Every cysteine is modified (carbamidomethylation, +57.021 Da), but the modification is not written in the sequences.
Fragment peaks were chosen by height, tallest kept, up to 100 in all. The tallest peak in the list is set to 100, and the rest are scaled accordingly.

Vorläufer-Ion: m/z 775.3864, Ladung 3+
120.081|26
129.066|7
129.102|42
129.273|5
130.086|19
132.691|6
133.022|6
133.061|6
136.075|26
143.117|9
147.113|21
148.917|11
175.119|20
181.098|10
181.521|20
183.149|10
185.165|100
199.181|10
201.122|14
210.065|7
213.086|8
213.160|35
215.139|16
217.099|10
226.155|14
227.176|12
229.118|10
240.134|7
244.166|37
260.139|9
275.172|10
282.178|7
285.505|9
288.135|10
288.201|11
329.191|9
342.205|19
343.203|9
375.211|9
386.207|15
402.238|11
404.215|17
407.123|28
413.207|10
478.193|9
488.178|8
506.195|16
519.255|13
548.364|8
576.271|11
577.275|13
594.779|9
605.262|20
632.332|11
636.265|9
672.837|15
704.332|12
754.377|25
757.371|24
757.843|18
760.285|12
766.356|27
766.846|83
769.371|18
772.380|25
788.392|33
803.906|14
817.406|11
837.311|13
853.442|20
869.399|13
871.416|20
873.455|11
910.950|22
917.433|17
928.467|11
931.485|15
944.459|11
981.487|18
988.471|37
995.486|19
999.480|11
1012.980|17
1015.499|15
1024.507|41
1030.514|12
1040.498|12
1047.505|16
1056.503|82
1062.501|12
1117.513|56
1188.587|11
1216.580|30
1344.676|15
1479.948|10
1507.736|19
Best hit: VLSGM[Oxidation]DVVYKVEAEGNQSGTPK, 99%
Chemical formula: C99H162N26O36S
Calculated monoisotopic mass: 2323.1366 Da
Precursor mass error: +0.3 ppm
Matched intensity: 49%
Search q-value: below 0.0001
From protein: Peptidyl-prolyl cis-trans isomerase (KIW84_054515, A0A9D4WVJ0)
Protein positions: 193-214
Taxon: Pisum sativum
Precursor neutral mass: 2323.137 Da
Ion assignments: 185.17: a2 | 1056.50: y20^2 | 1117.51: y11 | 129.10: y1-H2O | 1024.51: y20-CH4SO^2 | 244.17: y2 | 988.47: y10 | 213.16: b2 | 788.39: y8 | 1216.58: y12 | 407.12: int SGM[Oxidation]D | 136.08: imm Y | 754.38: y14^2 | 910.95: y17^2 | 147.11: y1 | 853.44: y16^2 | 130.09: y1-NH3 | 1507.74: y14 | 769.37: p-H2O^3 | 917.43: y9 | 1012.98: y19^2 | 1047.51: y20-H2O^2 | 1344.68: y13 | 672.84: y13^2 | 803.91: y15^2 | 226.16: y2-H2O | 201.12: int LS | 402.24: y4 | 817.41: b8 | 229.12: int VE | 282.18: b3-H2O

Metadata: The sample was obtained from Lathyrus oleraceus. Experimental condition: material: chloroplast membrane fraction; extract: sucrose gradient membrane fraction, in-gel tryptic digest. For digestion, trypsin was used. The mass spectrometer was Orbitrap Eclipse.